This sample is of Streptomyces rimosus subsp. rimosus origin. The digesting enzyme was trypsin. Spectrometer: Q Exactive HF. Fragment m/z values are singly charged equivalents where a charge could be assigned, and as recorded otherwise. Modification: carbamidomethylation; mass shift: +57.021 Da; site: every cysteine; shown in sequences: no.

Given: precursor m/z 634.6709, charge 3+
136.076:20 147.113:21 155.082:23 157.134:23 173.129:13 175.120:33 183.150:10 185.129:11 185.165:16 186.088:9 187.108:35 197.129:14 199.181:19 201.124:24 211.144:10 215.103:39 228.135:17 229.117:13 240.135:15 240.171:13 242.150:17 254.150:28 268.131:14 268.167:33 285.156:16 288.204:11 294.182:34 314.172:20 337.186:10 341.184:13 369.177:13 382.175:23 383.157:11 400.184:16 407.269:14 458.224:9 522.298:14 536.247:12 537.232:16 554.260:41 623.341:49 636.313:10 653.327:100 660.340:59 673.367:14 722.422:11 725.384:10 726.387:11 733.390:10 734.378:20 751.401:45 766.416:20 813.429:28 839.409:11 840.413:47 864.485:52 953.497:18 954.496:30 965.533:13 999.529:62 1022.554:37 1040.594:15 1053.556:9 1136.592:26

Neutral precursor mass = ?
That works out to 1900.991 Da: (m/z − 1.00728) × 3.

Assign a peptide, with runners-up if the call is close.
1) QGVDPGVLNGTLQTDIFK - 99%

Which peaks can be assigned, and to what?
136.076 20 unassigned
147.113 21 y1
155.082 23 PG internal
157.134 23 unassigned
173.129 13 unassigned
175.120 33 unassigned
183.150 10 unassigned
185.129 11 unassigned
185.165 16 unassigned
186.088 9 b2
187.108 35 VD-CO internal
197.129 14 unassigned
199.181 19 unassigned
201.124 24 DI-CO internal
211.144 10 unassigned
215.103 39 VD internal
228.135 17 LN internal
229.117 13 DI internal
240.135 15 unassigned
240.171 13 unassigned
242.150 17 LQ internal
254.150 28 PGV internal
268.131 14 b3-NH3
268.167 33 unassigned
285.156 16 b3
288.204 11 unassigned
294.182 34 y2
314.172 20 unassigned
337.186 10 unassigned
341.184 13 unassigned
369.177 13 GVDP internal
382.175 23 b4-H2O
383.157 11 b4-NH3
400.184 16 b4
407.269 14 y3
458.224 9 LQTD internal
522.298 14 y4
536.247 12 b6-H2O
537.232 16 b6-NH3
554.260 41 b6
623.341 49 y5
636.313 10 unassigned
653.327 100 b7
660.340 59 unassigned
673.367 14 unassigned
722.422 11 unassigned
725.384 10 unassigned
726.387 11 unassigned
733.390 10 y6-H2O
734.378 20 y6-NH3
751.401 45 y6
766.416 20 b8
813.429 28 unassigned
839.409 11 unassigned
840.413 47 unassigned
864.485 52 y7
953.497 18 unassigned
954.496 30 unassigned
965.533 13 y8
999.529 62 unassigned
1022.554 37 y9
1040.594 15 unassigned
1053.556 9 unassigned
1136.592 26 y10

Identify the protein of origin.
Methylmalonyl-CoA mutase (scpA2, A0ABY3YYR0), residues 176 to 193.

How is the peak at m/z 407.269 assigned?
m/z 407.269 is assigned as y3, that is, the last 3 residues (IFK), charge 1+.